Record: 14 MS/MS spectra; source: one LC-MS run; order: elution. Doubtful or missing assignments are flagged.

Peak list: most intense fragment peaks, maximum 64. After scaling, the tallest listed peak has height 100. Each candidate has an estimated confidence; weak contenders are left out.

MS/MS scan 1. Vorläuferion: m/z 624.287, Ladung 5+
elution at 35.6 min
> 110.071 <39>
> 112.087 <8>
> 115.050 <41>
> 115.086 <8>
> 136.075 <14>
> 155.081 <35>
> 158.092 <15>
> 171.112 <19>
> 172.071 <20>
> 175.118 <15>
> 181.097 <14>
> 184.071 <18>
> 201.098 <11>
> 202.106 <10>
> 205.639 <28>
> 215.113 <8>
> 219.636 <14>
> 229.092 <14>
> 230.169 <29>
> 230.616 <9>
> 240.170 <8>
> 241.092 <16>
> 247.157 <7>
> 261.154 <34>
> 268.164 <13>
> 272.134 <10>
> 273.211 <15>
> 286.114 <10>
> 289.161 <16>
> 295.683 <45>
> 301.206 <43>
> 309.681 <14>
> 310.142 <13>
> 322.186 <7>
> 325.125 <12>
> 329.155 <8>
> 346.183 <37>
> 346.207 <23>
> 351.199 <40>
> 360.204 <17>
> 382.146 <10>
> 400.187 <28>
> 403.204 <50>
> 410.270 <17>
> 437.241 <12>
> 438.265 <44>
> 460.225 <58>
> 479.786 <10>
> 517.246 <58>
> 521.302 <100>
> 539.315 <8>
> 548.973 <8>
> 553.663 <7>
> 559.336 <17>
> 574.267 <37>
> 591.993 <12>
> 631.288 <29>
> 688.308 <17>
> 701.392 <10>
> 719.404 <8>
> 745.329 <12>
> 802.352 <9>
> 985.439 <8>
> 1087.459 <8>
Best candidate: [TMT6plex]-AHT[Phospho]PTPGIYM[Oxidation]GRPTHSGGGGGGGGGGGGGGGGR picked at isotope +1
Estimated confidence: 0.85
Alternative assignments: [TMT6plex]-AHTPT[Phospho]PGIYM[Oxidation]GRPTHSGGGGGGGGGGGGGGGGR picked at isotope +1 - 0.10
Same sequence; the site is what is uncertain.
Annotated peaks under the best match: b3-98 521.302, y7 517.246, y6 460.225, y5 403.204, b2 438.265, b1 301.206, int GG 115.050, Imm-H 110.071, y4 346.183, y8 574.267, int PG 155.081, b3-98(2+) 261.154, y9 631.288, intact tag 230.169, b5-18(2+) 400.187, int GGG 172.071, int GI 171.112, a2 410.270, y10 688.308, b5-98(2+) 360.204, y3 289.161, y1 175.118, a1 273.211, y1-17 158.092, b2(2+) 219.636, int GGGG 229.092, b4-98(2+) 309.681, Imm-Y 136.075, int PGI 268.164, b3(2+) 310.142, y11 745.329, b7-98(2+) 437.241, y3-17 272.134, y5(2+) 202.106, y6(2+) 230.616, y12 802.352, Imm-R-17 112.087, y2-17 215.113, y4-17 329.155, y17 1087.459, b5-98 719.404

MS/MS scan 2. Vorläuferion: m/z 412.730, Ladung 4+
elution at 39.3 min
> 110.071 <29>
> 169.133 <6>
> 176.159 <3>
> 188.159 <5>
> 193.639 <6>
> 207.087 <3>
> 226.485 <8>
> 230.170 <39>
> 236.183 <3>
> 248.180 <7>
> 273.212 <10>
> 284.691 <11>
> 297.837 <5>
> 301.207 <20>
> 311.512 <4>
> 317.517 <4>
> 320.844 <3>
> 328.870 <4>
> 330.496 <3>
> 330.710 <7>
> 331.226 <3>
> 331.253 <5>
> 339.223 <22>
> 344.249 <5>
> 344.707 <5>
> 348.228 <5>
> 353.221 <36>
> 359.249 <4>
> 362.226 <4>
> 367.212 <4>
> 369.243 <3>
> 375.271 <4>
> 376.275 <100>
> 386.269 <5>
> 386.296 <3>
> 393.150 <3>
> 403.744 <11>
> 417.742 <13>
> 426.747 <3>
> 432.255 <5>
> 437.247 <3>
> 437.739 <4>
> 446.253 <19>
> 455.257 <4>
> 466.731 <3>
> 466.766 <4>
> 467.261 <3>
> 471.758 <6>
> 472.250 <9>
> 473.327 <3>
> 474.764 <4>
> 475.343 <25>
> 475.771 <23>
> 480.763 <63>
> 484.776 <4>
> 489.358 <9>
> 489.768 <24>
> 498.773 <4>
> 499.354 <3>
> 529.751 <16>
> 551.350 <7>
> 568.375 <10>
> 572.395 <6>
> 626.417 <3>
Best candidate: [TMT6plex]-RIS[Phospho]HEGSPVK[TMT6plex]
Estimated confidence: 0.98
Annotated peaks: y1 376.275, intact tag 230.170, b4-98(2+) 353.221, Imm-H 110.071, y2 475.343, b7-98(2+) 489.768, b6-98(2+) 446.253, b7-18(2+) 529.751, b5-98(2+) 417.742, b3-98(2+) 284.691, b3-98 568.375, y3 572.395, b1(2+) 193.639, b1 386.269, y1-17 359.249, b5(2+) 466.731, b2 499.354, b6(3+) 330.496

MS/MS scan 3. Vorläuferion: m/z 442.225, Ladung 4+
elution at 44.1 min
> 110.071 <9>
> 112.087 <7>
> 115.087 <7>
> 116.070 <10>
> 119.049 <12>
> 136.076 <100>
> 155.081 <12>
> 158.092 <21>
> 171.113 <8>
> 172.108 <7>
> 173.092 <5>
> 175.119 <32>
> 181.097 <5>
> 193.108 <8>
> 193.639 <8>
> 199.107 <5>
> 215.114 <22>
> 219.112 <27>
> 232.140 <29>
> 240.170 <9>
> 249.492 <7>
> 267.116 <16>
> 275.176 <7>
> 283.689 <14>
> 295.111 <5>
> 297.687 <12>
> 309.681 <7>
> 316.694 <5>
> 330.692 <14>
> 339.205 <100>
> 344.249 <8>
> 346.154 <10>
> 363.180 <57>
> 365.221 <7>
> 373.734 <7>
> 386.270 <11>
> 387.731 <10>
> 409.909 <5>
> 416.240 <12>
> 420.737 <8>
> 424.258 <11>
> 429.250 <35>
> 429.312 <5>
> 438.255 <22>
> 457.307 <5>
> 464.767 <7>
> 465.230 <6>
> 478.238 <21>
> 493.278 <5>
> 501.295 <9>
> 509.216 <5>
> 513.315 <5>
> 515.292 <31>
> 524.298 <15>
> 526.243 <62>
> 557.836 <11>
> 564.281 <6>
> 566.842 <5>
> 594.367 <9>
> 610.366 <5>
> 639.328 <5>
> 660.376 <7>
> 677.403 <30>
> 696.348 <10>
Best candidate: [TMT6plex]-RAHT[Phospho]PTPGIYMGR
Estimated confidence: 0.99
Annotated peaks: b4-98(2+) 339.205, Imm-Y 136.076, y4 526.243, y3 363.180, y1 175.119, b8-98(2+) 515.292, b4-98 677.403, y2 232.140, b6-98(2+) 438.255, y2-17 215.114, y1-17 158.092, b6-18(2+) 478.238, int YM-28 267.116, b3(2+) 297.687, int PG 155.081, b1 386.270, b5-98(2+) 387.731, y3-17 346.154, y6 696.348, b3 594.367, Imm-H 110.071, b1(2+) 193.639, int GI 171.113, Imm-R-17 112.087, b8(2+) 564.281, int PT 199.107, b2 457.307, y5 639.328, int YM 295.111, int PT-18 181.097, a2 429.312, y4-17 509.216

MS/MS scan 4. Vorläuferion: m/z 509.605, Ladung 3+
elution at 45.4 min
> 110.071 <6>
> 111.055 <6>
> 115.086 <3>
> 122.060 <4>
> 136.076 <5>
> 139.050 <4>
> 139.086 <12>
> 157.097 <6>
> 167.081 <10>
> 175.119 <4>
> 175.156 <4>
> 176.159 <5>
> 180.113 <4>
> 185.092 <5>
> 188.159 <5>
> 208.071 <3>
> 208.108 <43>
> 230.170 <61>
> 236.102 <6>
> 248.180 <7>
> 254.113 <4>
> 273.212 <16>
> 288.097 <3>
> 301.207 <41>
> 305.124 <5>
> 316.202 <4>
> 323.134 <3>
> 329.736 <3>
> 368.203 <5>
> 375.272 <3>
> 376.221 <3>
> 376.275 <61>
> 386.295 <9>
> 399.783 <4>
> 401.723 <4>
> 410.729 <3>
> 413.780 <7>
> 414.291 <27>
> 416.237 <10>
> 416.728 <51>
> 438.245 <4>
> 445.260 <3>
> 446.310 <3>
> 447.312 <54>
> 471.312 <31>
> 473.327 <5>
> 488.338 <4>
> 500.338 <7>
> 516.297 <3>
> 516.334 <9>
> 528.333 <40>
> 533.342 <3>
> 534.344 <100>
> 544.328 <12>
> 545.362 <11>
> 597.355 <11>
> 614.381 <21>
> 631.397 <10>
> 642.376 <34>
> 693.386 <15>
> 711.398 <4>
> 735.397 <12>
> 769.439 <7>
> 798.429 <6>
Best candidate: [TMT6plex]-ALGGNSS[Phospho]PSAK[TMT6plex]
Estimated confidence: 0.70
Alternative assignments: [TMT6plex]-ALGGNS[Phospho]SPSAK[TMT6plex] - 0.25
Same sequence; the site is what is uncertain.
Annotated peaks under the best match: y3 534.344, intact tag 230.170, y1 376.275, y2 447.312, b1 301.207, b4 528.333, b5 642.376, b3 471.312, b2 414.291, a5 614.381, a1 273.212, int PS-18 167.081, y4 631.397, a2 386.295, y3-18 516.334, a4 500.338, b7-98 798.429, int PS-28 157.097, int PS 185.092, y4(2+) 316.202, b6-18 711.398

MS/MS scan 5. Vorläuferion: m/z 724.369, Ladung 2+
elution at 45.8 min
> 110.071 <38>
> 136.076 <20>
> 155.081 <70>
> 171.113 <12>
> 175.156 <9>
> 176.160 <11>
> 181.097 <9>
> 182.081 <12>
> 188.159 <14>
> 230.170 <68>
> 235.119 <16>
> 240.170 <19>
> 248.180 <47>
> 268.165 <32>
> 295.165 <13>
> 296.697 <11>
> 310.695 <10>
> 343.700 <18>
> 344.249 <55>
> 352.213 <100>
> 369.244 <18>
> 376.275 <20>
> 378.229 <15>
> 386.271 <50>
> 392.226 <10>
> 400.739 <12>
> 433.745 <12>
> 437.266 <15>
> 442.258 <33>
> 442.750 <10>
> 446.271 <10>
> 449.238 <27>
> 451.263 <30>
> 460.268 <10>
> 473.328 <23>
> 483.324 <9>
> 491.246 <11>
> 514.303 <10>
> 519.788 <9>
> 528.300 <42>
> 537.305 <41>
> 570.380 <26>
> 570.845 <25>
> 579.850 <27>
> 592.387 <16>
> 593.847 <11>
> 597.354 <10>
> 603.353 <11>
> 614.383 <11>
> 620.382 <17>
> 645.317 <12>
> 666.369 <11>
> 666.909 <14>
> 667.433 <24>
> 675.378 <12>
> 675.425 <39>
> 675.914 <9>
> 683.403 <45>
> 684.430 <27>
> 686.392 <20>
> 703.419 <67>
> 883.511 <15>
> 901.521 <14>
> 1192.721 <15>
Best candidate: [TMT6plex]-RPHT[Phospho]PTPGIY
Estimated confidence: 0.99
Annotated peaks: intact tag 230.170, b4-98 703.419, b1 386.271, b8-98(2+) 528.300, Imm-H 110.071, int PGI 268.165, b6-98(2+) 451.263, y4 449.238, Imm-Y 136.076, b3 620.382, a3 592.387, b6-98 901.521, y2 295.165, y1 182.081, b5-98(2+) 400.739, p-98(2+) 675.378, b6-18(2+) 491.246, b3-17 603.353, b2 483.324

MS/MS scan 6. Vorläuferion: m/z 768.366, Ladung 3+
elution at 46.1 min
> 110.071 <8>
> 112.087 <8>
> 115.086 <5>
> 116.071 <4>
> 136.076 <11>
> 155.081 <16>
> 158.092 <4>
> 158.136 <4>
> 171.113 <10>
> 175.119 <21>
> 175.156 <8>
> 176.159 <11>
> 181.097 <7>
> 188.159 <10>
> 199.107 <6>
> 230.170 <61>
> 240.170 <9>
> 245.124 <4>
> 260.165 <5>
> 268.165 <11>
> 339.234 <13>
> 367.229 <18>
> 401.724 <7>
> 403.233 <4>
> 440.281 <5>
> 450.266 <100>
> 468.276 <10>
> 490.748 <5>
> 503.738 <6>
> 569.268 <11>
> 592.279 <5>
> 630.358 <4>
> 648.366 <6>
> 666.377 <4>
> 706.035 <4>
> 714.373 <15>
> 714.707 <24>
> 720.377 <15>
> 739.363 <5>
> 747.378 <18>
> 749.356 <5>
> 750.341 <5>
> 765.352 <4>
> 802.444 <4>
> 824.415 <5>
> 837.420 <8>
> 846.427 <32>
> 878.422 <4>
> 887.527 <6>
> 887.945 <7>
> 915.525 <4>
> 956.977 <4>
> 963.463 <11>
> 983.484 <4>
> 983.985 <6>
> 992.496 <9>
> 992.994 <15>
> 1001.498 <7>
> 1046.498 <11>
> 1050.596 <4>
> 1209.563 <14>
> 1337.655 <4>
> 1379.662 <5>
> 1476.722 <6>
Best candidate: [TMT6plex]-HTPT[Phospho]PGIYM[Oxidation]GRPTYGSSR
Estimated confidence: 0.70
Alternative assignments: [TMT6plex]-HT[Phospho]PTPGIYM[Oxidation]GRPTYGSSR - 0.15
Same sequence; the site is what is uncertain.
Annotated peaks under the best match: b2-18 450.266, intact tag 230.170, y1 175.119, b1 367.229, a1 339.234, y5 569.268, Imm-Y 136.076, y9-17 963.463, int PGI 268.165, b2 468.276, Imm-H 110.071, Imm-R-17 112.087, b6-98(2+) 401.724, b4-98 648.366, a2 440.281, y7-18 749.356, y9(2+) 490.748, y7-17 750.341, b6-98 802.444, y1-17 158.092, y2-17 245.124, b7-98 915.525

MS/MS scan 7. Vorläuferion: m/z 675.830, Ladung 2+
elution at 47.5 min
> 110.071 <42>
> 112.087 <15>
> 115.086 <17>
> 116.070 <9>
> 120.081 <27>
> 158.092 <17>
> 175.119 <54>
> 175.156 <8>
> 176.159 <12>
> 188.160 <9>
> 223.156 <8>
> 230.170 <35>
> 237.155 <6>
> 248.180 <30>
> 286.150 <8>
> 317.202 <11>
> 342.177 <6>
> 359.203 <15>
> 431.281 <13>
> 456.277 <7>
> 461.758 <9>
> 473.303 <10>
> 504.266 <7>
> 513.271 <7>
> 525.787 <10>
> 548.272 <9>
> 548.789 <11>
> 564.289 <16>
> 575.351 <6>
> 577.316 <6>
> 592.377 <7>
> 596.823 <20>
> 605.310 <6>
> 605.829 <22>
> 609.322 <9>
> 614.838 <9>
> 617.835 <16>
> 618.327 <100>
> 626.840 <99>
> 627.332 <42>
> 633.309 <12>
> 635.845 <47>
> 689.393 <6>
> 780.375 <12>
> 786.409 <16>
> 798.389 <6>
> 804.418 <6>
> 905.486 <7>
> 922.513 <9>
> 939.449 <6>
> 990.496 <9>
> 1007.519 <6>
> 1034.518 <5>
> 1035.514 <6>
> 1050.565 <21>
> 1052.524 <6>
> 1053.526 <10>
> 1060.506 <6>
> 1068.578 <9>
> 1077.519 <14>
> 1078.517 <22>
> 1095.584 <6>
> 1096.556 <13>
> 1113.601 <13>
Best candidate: [TMT6plex]-SRFS[Phospho]GGFGAR
Estimated confidence: 0.85
Annotated peaks: p-98(2+) 626.840, y1 175.119, intact tag 230.170, Imm-F 120.081, y1-17 158.092, y6 564.289, Imm-R-17 112.087, y8-98 780.375, y7-98 633.309, b1 317.202, b2 473.303, y3-17 286.150, a3 592.377, b2-17 456.277, b8-98(2+) 504.266, b8-98 1007.519, b4-98 689.393

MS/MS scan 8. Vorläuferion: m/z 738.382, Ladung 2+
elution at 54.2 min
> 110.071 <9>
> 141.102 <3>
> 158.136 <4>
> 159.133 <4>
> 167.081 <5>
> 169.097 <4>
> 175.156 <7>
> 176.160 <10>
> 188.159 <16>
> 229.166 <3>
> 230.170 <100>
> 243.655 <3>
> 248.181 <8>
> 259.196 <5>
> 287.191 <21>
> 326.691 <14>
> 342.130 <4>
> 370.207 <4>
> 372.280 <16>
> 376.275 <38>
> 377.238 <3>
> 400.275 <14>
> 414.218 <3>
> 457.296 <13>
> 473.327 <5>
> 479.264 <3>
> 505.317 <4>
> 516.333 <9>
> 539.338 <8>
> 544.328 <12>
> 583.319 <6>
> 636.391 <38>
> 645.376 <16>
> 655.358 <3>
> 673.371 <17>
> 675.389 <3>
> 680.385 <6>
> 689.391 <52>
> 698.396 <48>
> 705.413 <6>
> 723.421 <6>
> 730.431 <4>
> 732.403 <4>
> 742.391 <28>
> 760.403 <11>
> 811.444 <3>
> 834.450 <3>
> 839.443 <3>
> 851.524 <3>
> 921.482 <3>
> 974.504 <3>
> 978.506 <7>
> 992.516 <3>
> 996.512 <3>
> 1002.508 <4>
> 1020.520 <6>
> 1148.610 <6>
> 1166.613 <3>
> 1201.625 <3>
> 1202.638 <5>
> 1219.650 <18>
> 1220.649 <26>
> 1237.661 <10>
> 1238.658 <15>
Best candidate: [TMT6plex]-GLGSES[Phospho]PYK[TMT6plex]
Estimated confidence: 0.99
Annotated peaks: intact tag 230.170, p-98(2+) 689.391, y3 636.391, y1 376.275, b6-98 742.391, b1 287.191, b5 673.371, a2 372.280, a5 645.376, b2 400.275, b3 457.296, b4 544.328, a4 516.333, y2 539.338, y7-98 978.506, y4-98 705.413, a1 259.196, b8-98 1002.508, y5-98 834.450, b7-98 839.443, y6-98 921.482, b5-18 655.358

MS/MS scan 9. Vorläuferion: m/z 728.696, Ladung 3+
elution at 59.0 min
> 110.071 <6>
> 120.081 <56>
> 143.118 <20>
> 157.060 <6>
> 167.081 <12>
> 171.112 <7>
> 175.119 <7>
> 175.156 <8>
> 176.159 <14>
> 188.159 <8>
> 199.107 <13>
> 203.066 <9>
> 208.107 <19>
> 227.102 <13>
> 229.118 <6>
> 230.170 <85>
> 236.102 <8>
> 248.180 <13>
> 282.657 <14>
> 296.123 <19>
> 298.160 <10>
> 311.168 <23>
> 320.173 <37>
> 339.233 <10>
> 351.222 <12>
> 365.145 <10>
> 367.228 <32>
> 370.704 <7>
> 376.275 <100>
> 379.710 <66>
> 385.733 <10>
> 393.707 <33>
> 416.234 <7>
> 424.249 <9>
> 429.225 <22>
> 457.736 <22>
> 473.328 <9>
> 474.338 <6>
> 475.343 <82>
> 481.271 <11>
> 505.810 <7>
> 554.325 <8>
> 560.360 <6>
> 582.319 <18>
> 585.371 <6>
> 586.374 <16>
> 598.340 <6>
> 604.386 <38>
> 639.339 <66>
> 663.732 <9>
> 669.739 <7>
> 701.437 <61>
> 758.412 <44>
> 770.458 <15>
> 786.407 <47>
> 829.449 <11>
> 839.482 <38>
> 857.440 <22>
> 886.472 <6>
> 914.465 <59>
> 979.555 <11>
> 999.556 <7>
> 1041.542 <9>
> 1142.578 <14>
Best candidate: [TMT6plex]-HGGTGFAGIDSSS[Phospho]PEVK[TMT6plex]
Estimated confidence: 0.95
Annotated peaks: y1 376.275, intact tag 230.170, y2 475.343, b5 639.339, y4 701.437, b8 914.465, Imm-F 120.081, b6 786.407, a6 758.412, y3 604.386, b5(2+) 320.173, b6(2+) 393.707, b1 367.228, b5-18(2+) 311.168, b8(2+) 457.736, b7 857.440, b7(2+) 429.225, int GI-28 143.118, b4 582.319, y3-18 586.374, y5-98 770.458, b4-18(2+) 282.657, b10 1142.578, int PE 227.102, int PE-28 199.107, y4(2+) 351.222, a7 829.449, b3 481.271, a1 339.233, y5-98(2+) 385.733, b2 424.249, int DS 203.066, a4 554.325, int GI 171.112, int ID 229.118, Imm-H 110.071, a8 886.472

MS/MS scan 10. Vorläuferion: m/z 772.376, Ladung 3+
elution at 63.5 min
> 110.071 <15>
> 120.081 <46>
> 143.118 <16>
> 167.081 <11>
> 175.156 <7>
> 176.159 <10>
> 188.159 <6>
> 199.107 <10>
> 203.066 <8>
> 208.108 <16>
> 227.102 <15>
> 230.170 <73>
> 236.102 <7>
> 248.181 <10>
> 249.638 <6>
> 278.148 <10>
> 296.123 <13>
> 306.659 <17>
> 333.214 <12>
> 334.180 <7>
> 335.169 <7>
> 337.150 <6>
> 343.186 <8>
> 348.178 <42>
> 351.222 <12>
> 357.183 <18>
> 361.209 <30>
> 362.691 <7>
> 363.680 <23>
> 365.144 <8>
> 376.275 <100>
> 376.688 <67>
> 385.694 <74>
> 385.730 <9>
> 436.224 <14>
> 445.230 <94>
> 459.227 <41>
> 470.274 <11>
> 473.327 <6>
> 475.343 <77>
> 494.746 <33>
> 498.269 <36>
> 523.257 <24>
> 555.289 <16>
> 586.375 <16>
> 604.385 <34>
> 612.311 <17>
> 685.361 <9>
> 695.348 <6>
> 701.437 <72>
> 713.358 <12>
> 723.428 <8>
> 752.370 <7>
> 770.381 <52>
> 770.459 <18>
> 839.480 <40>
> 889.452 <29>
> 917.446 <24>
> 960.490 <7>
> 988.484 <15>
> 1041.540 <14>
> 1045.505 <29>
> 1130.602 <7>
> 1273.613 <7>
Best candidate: [TMT6plex]-MHGGTGFAGIDSSS[Phospho]PEVK[TMT6plex]
Estimated confidence: 0.90
Annotated peaks: y1 376.275, y2 475.343, b6(2+) 385.694, intact tag 230.170, y4 701.437, b6-18(2+) 376.688, b6 770.381, Imm-F 120.081, b5-18(2+) 348.178, b7(2+) 459.227, b2 498.269, y3 604.385, b8(2+) 494.746, b1 361.209, a7 889.452, b9 1045.505, b9(2+) 523.257, b7 917.446, b5(2+) 357.183, y5-98 770.459, b4(2+) 306.659, b4 612.311, y3-18 586.375, b3 555.289, b8 988.484, Imm-H 110.071, int PE 227.102, a1 333.214, b5 713.358, y4(2+) 351.222, a2 470.274, b3(2+) 278.148, int PE-28 199.107, a5 685.361, y5-98(2+) 385.730, int DS 203.066, a8 960.490, b6-18 752.370, b11 1273.613, b2(2+) 249.638, b5-18 695.348

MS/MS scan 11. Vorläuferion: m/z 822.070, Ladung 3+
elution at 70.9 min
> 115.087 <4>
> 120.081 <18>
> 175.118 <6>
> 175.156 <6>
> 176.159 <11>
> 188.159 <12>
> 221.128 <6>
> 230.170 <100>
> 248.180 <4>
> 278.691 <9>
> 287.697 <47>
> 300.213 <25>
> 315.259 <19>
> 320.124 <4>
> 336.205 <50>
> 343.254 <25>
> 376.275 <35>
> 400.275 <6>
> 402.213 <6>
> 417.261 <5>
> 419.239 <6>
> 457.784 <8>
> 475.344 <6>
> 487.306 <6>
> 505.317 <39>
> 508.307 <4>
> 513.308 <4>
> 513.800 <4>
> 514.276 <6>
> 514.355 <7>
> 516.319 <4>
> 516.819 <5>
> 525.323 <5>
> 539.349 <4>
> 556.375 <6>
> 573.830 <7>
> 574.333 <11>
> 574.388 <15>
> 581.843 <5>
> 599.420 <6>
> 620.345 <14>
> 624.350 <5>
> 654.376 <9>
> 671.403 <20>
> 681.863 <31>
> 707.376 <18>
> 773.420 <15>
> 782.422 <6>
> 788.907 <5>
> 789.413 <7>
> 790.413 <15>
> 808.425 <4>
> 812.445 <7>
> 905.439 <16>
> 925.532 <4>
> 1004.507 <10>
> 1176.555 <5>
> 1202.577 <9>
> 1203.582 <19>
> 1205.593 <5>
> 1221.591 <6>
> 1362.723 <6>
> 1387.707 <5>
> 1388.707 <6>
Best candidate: [TMT6plex]-IGRN[Deamidated]GT[Phospho]LTFGDVDTSDEK[TMT6plex]
Estimated confidence: 0.90
Annotated peaks: intact tag 230.170, b4(2+) 336.205, y2 505.317, y1 376.275, b1 343.254, b4 671.403, a1 315.259, Imm-F 120.081, y4 707.376, y6-18 905.439, y5-18 790.413, y3 620.345, b7-18 1004.507, b3(2+) 278.691, b4-17 654.376, p-98(3+) 789.413, b2 400.275, y2-18 487.306, b3 556.375, y9-18 1176.555, int FGD 320.124, y5 808.425, b3-17 539.349

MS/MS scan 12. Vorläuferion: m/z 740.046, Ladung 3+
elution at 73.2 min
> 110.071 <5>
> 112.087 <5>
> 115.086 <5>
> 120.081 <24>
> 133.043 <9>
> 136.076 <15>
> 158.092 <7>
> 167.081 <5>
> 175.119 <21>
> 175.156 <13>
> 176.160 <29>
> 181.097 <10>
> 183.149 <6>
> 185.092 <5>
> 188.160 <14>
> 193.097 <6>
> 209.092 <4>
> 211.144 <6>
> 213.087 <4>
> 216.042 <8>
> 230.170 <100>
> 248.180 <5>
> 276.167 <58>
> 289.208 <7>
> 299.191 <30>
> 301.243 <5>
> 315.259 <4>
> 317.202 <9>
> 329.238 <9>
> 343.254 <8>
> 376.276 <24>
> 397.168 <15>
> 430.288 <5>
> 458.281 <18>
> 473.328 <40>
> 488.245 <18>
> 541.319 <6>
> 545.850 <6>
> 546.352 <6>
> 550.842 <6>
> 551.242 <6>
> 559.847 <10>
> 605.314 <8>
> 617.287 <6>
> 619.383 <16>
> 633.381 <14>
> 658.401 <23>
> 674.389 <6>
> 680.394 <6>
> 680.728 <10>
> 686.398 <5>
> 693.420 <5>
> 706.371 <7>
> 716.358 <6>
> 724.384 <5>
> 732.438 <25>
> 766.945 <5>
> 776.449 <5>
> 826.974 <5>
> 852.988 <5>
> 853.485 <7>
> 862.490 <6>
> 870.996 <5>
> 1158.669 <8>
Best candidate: [TMT6plex]-S[Phospho]PGPSS[Phospho]PK[TMT6plex]EPLLFSR picked at isotope +1
Estimated confidence: 0.50
Alternative assignments: [TMT6plex]-S[Phospho]PGPS[Phospho]SPK[TMT6plex]EPLLFSR picked at isotope +1 - 0.10
Same sequence; the site is what is uncertain.
Annotated peaks under the best match: intact tag 230.170, y6 732.438, Imm-F 120.081, y9(2+) 658.401, y1 175.119, b1 397.168, y1-17 158.092, b3 551.242, Imm-R-17 112.087

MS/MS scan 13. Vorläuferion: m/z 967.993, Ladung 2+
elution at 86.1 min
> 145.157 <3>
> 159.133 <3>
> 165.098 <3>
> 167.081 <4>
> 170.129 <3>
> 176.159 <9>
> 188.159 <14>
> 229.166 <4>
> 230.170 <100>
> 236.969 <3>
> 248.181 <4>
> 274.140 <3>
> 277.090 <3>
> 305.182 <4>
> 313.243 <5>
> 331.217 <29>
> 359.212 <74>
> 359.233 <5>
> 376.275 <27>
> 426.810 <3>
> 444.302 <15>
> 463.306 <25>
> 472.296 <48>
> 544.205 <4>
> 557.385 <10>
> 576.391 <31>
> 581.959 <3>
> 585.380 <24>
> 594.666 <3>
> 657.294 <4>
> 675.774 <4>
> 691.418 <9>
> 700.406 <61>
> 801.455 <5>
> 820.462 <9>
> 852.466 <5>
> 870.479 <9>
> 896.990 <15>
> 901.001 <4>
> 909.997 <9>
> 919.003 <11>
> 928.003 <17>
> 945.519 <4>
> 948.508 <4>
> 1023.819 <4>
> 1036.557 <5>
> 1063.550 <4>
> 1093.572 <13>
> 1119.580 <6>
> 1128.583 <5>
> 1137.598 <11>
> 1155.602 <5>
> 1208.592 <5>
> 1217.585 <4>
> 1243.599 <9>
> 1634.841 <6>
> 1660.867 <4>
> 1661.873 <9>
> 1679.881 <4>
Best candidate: [TMT6plex]-ELLDTS[Phospho]FEDLSK[TMT6plex]
Estimated confidence: 0.98
Annotated peaks: intact tag 230.170, b1 359.212, b4 700.406, b2 472.296, y3 576.391, a1 331.217, y1 376.275, y2 463.306, b3 585.380, a2 444.302, y8-98 1137.598, p-98(2+) 919.003, a3 557.385, y4 691.418, b6-98 870.479, y5 820.462, b5 801.455, y7-98 1036.557

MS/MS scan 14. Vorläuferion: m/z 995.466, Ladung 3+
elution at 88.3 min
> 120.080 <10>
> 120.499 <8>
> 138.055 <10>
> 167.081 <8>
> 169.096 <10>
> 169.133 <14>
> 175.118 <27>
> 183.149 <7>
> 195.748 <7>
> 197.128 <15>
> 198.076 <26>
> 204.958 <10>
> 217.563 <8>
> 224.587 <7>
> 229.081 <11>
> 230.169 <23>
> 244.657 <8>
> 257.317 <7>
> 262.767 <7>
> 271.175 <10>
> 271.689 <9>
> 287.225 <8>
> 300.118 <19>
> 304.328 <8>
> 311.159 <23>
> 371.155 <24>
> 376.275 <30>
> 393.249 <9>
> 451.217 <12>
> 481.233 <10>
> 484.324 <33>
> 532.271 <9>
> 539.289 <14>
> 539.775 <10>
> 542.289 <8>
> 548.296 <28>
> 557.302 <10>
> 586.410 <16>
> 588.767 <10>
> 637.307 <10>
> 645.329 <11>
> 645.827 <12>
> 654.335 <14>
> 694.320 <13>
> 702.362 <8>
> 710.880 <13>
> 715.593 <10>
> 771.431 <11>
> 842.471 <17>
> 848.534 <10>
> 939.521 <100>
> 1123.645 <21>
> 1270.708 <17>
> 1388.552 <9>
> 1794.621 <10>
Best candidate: [TMT6plex]-RRGS[Phospho]S[Phospho]GSVDET[Phospho]LFALPAASEPVIR
Estimated confidence: 0.35
Alternative assignments: [TMT6plex]-RRGSS[Phospho]GS[Phospho]VDET[Phospho]LFALPAASEPVIR - 0.25; [TMT6plex]-RRGS[Phospho]SGS[Phospho]VDET[Phospho]LFALPAASEPVIR - 0.20
Same sequence; the site is what is uncertain.
Annotated peaks under the best match: y9 939.521, y4 484.324, y1 175.118, intact tag 230.169, y11 1123.645, y12 1270.708, y8 842.471, y7 771.431, y2-17 271.175, b8-98(2+) 539.775, Imm-F 120.080, b2(2+) 271.689

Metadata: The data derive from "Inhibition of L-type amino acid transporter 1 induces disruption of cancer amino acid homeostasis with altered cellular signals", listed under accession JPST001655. The biological source of the sample is Homo sapiens. Sample conditions: material: biliary tract cancer cells; strain: KKU-213; time: 30 min; extract: Fe(III)-IMAC phosphopeptide enrichment. Digestion protease: trypsin. Spectra were acquired on Q Exactive.